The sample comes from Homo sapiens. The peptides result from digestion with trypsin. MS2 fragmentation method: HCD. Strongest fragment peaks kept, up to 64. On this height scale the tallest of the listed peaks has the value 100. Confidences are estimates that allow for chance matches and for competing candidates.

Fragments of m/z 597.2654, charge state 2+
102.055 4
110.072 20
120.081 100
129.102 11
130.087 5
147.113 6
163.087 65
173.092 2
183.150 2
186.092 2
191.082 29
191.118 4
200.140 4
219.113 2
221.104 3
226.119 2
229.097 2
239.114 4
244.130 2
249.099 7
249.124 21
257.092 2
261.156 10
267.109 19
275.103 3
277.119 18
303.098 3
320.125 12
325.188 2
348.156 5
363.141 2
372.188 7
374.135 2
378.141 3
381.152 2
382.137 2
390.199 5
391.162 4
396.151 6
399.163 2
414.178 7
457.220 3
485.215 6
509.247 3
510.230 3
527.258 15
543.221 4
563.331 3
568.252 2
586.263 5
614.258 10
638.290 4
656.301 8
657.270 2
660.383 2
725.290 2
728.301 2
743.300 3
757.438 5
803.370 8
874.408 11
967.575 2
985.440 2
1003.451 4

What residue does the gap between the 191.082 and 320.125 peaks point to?
The gap is 129.043, which matches glutamate (E), residue mass 129.043.

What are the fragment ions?
147.113: y1 +K
261.156: y2 +N
390.199: y3 +E
527.258: y4 +H
656.301: y5 +E
803.370: y6 +F
874.408: y7 +A
1003.451: y8 +E
191.082: b1 +[Carbamyl]-F
320.125: b2 +E
391.162: b3 +A
129.102: y1-H2O
130.087: y1-NH3
244.130: y2-NH3
372.188: y3-H2O
509.247: y4-H2O
510.230: y4-NH3
638.290: y5-H2O
985.440: y8-H2O
163.087: a1
191.118: internal-AF-CO
219.113: internal-AF
239.114: internal-EH-CO
249.099: internal-EH-H2O
249.124: internal-FE-CO
267.109: internal-EH
277.119: internal-FE
348.156: internal-EAF
363.141: internal-HEN-H2O
378.141: internal-EHE-H2O
381.152: internal-HEN
396.151: internal-EHE
414.178: internal-FEH
485.215: internal-AFEH
543.221: internal-FEHE
102.055: imm. E
110.072: imm. H
120.081: imm. F

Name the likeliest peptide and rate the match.
[Carbamyl]-FEAFEHENK
Estimated confidence: confident, 99%
Not ruled out: none close

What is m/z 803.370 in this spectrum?
The ion at m/z 803.370 is y6, corresponding to the last 6 residues (FEHENK), charge 1+.

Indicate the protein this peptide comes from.
Vacuolar protein sorting-associated protein 29 (VPS29, Q9UBQ0), residues 119 to 127.

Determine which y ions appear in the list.
y1, y2, y3, y4, y5, y6, y7 and y8.

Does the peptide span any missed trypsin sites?
The peptide contains none.